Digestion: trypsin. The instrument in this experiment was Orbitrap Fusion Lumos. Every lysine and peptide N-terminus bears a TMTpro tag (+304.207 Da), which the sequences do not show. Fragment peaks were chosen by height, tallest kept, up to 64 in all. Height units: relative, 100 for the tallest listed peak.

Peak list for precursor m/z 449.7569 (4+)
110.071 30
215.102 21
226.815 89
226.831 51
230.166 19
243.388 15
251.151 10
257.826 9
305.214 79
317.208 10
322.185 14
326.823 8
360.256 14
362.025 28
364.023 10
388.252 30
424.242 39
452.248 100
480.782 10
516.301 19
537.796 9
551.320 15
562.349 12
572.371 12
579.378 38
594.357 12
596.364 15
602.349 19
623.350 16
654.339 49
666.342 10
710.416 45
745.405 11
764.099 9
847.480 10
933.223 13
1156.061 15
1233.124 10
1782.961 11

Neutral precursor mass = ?
(m/z − 1.00728) × 4 = 1794.998 Da.

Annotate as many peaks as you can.
452.248 = b1; 305.214 = cleaved tag; 710.416 = y3; 424.242 = y4^2; 579.378 = y2; 110.071 = imm. H; 516.301 = y6^2; 602.349 = b3-CH4SO; 623.350 = y8^2; 551.320 = b2; 322.185 = ALH internal; 562.349 = y2-NH3; 847.480 = y4; 666.342 = b3; 480.782 = y5^2

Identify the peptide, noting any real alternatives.
M(ox)VDVALHMQK
Confidence: 0.99

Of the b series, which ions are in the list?
b1, b2 and b3.

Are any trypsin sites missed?
No.

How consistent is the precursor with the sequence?
m/z calculated: 449.7568. Resulting error: +0.2 ppm.